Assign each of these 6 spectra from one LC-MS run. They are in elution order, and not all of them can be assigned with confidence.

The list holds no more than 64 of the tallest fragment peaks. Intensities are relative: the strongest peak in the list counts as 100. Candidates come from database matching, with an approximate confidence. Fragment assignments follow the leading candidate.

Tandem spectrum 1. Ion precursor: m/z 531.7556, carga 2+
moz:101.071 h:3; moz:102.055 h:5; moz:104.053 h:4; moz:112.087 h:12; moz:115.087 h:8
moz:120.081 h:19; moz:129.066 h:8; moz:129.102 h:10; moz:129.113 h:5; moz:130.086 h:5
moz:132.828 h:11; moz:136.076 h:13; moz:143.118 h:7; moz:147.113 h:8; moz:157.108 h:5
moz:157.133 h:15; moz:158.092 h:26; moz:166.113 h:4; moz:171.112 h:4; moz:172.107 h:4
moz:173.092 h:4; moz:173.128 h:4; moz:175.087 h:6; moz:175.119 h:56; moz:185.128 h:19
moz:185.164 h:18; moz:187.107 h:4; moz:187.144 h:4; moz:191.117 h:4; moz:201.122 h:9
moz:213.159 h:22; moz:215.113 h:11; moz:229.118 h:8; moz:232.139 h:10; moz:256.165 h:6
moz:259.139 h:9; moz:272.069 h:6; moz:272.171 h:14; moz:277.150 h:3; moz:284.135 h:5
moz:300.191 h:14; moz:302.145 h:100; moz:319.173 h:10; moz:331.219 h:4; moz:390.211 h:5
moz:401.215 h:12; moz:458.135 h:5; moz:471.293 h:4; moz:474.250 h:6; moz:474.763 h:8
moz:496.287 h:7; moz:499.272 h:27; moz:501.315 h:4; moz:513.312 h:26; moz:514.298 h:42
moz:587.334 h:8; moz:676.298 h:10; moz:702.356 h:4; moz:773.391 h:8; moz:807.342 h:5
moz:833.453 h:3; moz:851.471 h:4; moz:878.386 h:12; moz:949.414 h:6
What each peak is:
ion	m/z
y1+	147.113
y3+	390.211
y6+	676.298
y7+	807.342
y8+	878.386
y9+	949.414
b2+	185.128
b3+	256.165
y1-H2O+	129.102
y1-NH3+	130.086
y2-NH3+	187.107
a2+	157.133
M immonium	104.053
Ranking:
* LAAMGNDWGK (prob. 0.90)
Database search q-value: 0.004
Observed mass: 1061.497 Da

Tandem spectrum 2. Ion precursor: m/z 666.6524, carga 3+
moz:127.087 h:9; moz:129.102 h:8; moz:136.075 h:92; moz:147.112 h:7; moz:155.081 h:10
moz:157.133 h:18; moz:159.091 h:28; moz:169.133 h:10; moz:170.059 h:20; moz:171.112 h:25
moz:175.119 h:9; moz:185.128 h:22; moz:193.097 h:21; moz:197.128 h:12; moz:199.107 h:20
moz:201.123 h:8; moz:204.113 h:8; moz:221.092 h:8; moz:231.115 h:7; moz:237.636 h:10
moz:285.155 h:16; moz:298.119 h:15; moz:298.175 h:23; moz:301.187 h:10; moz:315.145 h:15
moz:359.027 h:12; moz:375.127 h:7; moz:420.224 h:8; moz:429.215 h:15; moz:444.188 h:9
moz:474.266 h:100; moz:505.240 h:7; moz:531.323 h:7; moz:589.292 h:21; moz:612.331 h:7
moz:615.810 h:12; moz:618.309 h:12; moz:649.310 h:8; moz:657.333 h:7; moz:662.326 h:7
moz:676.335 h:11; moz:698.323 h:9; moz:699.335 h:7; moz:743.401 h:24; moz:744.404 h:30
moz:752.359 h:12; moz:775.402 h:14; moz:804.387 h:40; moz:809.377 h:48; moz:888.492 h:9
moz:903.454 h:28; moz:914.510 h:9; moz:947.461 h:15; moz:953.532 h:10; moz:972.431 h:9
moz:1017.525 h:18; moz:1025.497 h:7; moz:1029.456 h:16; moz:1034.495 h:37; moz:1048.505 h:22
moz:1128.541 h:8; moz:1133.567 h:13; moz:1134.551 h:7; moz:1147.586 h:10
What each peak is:
ion	m/z
y1+	175.119
y4+	474.266
y4++	237.636
y5+	589.292
y6+	752.359
y7+	809.377
y8+	972.431
y9+	1029.456
y13++	698.323
b2+	171.112
b3+	285.155
b5+	505.240
b11+	1025.497
Y immonium	136.075
Ranking:
* LGNYGPPPTAGYGYDPTTR picked at isotope +1 (prob. 0.99)
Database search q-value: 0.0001
Observed mass: 1996.935 Da (M+1 peak)

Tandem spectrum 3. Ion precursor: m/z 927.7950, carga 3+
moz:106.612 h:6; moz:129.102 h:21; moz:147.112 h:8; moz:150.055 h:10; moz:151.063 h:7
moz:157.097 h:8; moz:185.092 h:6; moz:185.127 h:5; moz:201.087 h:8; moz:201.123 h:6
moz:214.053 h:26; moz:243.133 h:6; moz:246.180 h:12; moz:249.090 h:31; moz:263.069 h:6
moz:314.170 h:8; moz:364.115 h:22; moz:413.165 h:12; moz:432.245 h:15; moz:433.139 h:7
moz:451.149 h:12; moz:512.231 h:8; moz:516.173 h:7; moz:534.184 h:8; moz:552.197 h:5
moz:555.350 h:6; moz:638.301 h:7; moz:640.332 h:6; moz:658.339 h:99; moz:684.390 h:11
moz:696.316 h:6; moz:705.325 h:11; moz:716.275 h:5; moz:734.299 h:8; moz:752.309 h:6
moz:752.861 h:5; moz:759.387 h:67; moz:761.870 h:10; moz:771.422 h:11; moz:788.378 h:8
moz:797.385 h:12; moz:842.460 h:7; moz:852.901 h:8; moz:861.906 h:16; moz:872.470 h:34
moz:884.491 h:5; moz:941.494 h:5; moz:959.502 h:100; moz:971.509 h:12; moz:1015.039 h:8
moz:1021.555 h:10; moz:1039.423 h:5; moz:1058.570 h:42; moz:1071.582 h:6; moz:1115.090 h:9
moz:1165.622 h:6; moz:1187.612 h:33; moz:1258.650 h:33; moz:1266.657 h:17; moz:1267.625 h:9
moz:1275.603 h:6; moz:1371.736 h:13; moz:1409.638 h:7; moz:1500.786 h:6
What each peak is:
ion	m/z
y1+	147.112
y2+	246.180
y4+	432.245
y6+	658.339
y7+	759.387
y8+	872.470
y9+	959.502
y10+	1058.570
y11+	1187.612
y12+	1258.650
y13+	1371.736
y14+	1500.786
y19++	1015.039
y20++	1071.582
y21++	1115.090
y22++	1165.622
y24++	1266.657
b2+	249.090
b3+	364.115
b4+	451.149
b5+	552.197
b7+	752.309
b10+	1039.423
b13+	1409.638
b13++	705.325
b14++	761.870
b15++	797.385
b16++	861.906
y1-H2O+	129.102
y6-H2O+	640.332
y9-H2O+	941.494
b2-CH4SO+	185.092
b4-H2O+	433.139
b5-H2O+	534.184
b7-H2O+	734.299
b13-H2O++	696.316
b14-H2O++	752.861
b15-H2O++	788.378
b16-H2O++	852.901
LA internal	185.127
AE internal	201.087
SL internal	201.123
LE internal	243.133
M[Oxidation]D internal	263.069
ELA internal	314.170
PEGE internal	413.165
PEGEV internal	512.231
Ranking:
* TM[Oxidation]DSTSLSAEKLELAEVSLTPEGEVK picked at isotope +1 (prob. 0.99)
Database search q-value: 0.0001
Observed mass: 2780.363 Da (M+1 peak)

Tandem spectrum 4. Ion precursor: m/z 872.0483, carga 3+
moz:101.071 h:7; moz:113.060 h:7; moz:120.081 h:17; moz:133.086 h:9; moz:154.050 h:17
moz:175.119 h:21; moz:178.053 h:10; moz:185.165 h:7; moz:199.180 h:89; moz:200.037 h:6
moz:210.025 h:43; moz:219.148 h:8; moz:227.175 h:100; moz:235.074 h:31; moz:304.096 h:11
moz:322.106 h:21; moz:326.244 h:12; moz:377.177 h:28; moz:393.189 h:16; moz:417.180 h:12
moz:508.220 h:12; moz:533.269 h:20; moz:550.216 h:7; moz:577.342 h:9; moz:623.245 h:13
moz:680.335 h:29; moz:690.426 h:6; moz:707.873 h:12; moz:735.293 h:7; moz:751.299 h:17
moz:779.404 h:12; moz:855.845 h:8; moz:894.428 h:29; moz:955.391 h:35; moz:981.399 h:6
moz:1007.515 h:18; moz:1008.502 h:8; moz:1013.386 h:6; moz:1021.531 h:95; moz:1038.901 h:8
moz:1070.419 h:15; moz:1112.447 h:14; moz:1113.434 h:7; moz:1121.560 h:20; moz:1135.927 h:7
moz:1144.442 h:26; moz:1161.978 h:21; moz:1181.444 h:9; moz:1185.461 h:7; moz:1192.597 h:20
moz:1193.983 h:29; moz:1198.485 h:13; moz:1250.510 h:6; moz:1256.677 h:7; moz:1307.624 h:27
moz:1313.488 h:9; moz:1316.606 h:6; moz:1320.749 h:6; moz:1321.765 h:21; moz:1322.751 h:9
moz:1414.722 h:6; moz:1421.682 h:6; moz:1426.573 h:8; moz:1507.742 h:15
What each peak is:
ion	m/z
y1+	175.119
y3+	393.189
y4+	508.220
y5+	623.245
y6+	751.299
y8+	955.391
y9+	1070.419
y10+	1198.485
y11+	1313.488
y12+	1426.573
y14++	855.845
y17++	1013.386
y19++	1144.442
y20++	1193.983
y21++	1250.510
b2+	227.175
b3+	326.244
y10-NH3+	1181.444
y17-CH4SO++	981.399
y19-CH4SO++	1112.447
y19-NH3++	1135.927
y20-CH4SO++	1161.978
y20-NH3++	1185.461
a2+	199.180
Q immonium	101.071
F immonium	120.081
Ranking:
* ILVFDEADHM[Oxidation]LDQDGFQDDSMR picked at isotope +1 (prob. 0.95)
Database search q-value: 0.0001
Observed mass: 2613.123 Da (M+1 peak)

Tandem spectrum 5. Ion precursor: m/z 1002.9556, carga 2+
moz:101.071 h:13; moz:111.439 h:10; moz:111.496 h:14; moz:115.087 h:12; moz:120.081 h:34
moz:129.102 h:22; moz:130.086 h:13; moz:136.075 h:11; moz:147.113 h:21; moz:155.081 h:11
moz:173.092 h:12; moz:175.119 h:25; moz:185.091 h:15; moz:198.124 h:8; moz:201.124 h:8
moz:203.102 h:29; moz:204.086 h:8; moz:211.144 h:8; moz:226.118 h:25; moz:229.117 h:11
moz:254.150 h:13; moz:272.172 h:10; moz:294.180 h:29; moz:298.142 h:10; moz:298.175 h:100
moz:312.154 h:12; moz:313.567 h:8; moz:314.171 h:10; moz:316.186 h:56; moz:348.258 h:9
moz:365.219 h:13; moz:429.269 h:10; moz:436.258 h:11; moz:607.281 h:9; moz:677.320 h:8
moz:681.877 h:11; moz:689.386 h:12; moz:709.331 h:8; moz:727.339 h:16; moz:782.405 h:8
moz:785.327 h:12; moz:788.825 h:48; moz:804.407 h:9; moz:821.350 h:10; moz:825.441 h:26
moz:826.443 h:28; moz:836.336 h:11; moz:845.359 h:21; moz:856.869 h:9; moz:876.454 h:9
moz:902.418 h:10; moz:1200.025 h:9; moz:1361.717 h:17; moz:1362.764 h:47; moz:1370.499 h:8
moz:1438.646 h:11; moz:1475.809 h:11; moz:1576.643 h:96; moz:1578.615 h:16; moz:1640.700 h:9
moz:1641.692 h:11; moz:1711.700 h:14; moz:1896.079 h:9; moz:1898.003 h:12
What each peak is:
ion	m/z
y1+	147.113
y2+	294.180
y3+	365.219
y4+	436.258
y14+	1576.643
y14++	788.825
y15++	845.359
b2+	203.102
b3+	316.186
b4+	429.269
b15+	1640.700
y1-H2O+	129.102
y1-NH3+	130.086
b2-H2O+	185.091
b3-H2O+	298.175
LP internal	211.144
F immonium	120.081
b15+ iso1	1641.692
Ranking:
* TTILPSEDEMPAMMAAFK, carrying a sodium ion in place of a proton (+21.982 Da) at an undetermined site (prob. 0.40)
Observed mass: 2003.897 Da

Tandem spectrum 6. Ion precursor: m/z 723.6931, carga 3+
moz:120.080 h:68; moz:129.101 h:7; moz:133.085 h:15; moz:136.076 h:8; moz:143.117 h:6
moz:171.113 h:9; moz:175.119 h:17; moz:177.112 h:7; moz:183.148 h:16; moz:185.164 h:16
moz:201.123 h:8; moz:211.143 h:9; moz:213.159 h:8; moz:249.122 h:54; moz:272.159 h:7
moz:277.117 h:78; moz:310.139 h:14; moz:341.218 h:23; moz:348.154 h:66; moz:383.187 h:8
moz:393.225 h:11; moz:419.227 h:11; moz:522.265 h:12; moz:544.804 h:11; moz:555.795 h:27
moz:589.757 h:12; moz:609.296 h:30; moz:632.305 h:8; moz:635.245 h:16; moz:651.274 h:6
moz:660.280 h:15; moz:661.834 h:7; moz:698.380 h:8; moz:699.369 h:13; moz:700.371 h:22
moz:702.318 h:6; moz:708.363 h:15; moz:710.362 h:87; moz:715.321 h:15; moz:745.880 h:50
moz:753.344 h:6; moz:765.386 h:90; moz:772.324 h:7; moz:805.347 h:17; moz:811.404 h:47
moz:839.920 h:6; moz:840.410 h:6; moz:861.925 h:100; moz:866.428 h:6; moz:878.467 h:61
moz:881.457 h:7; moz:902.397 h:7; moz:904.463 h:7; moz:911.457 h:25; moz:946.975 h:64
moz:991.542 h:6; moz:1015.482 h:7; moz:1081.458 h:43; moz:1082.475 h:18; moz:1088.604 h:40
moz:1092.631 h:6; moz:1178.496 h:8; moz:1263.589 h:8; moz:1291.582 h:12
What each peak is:
ion	m/z
y1+	175.119
y3+	393.225
y4+	522.265
y5+	609.296
y6+	708.363
y7+	765.386
y8+	878.467
y9+	991.542
y10+	1088.604
y10++	544.804
y12++	661.834
y13++	710.362
y14++	745.880
y15++	811.404
y16++	861.925
y17++	911.457
y18++	946.975
b2+	277.117
b3+	348.154
b10+	1081.458
b12+	1291.582
a2+	249.122
AV-CO internal	143.117
AV internal	171.113
PI-CO internal	183.148
VT internal	201.123
PI internal	211.143
AVT internal	272.159
F immonium	120.080
Ranking:
* FEAVTMAPPDPILGVSEAFR, carrying a sodium ion in place of a proton (+21.982 Da) at an undetermined site (prob. 0.90)
Observed mass: 2168.057 Da

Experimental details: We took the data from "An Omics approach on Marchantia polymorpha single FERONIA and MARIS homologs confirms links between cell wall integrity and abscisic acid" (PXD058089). The sample was taken from Marchantia polymorpha. Sample details: run type: fraction series; material: thallus with rhizoids; pooled conditions: Tak-1, Tak-2, Mpfer-1, Mpmri-1; extract: strong cation exchange fractionation; fraction: SCX fraction 6. The sample was digested using trypsin. Acquired on Q Exactive Plus with HCD.